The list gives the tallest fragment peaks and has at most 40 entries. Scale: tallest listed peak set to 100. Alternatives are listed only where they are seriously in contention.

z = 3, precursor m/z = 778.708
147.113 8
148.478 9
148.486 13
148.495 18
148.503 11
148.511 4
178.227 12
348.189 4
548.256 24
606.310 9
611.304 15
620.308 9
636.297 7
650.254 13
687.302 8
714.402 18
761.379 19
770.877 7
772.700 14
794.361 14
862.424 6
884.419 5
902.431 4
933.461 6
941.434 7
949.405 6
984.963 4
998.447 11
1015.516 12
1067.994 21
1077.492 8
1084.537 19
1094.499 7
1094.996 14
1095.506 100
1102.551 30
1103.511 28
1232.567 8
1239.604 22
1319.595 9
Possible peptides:
  KAGGGGSNATTLSHPGFGTSGGSSNK | 0.90
Mods: none; Molecular formula: C95H152N32O37; Monoisotopic mass: 2333.0996 Da; Organism: Mus musculus; Neutral mass: 2333.102 Da; Order not shown by the fragments: G3-T11, G18-T19, S20-S23, S24-N25
Fragment annotation:
| m/z | ion |
|---|---|
| 147.113 | y1 |
| 348.189 | y3 |
| 548.256 | y12 2+ |
| 611.304 | b14-H2O 2+ |
| 620.308 | b14 2+ |
| 636.297 | y7 |
| 770.877 | b17 2+ |
| 772.700 | p-H2O 3+ |
| 794.361 | y9 |
| 884.419 | b11-H2O |
| 902.431 | b11 |
| 941.434 | y10 |
| 984.963 | b23-H2O 2+ |
| 998.447 | y11 |
| 1015.516 | b12 |
| 1067.994 | y24 2+ |
| 1077.492 | y12-H2O |
| 1084.537 | b13-H2O |
| 1094.499 | b25 2+ |
| 1094.996 | y25-NH3 2+ |
| 1095.506 | y12 |
| 1102.551 | b13 |
| 1103.511 | y25 2+ |
| 1232.567 | y13 |
| 1239.604 | b14 |
| 1319.595 | y14 |

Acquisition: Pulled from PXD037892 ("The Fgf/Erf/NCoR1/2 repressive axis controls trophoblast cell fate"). The sample is from Mus musculus. Conditions of this sample: strain: TSGFP trophoblast stem cell line; material: trophoblast stem cells; genotype: Tbl1x-3xFlag overexpression; treatment: PD0325901; dose: 3 µM; extract: anti-FLAG co-immunoprecipitation of nuclear extract, on-bead digest; method: Orbitrap Fusion Lumos. Digest: trypsin. Fragmentation was done with HCD.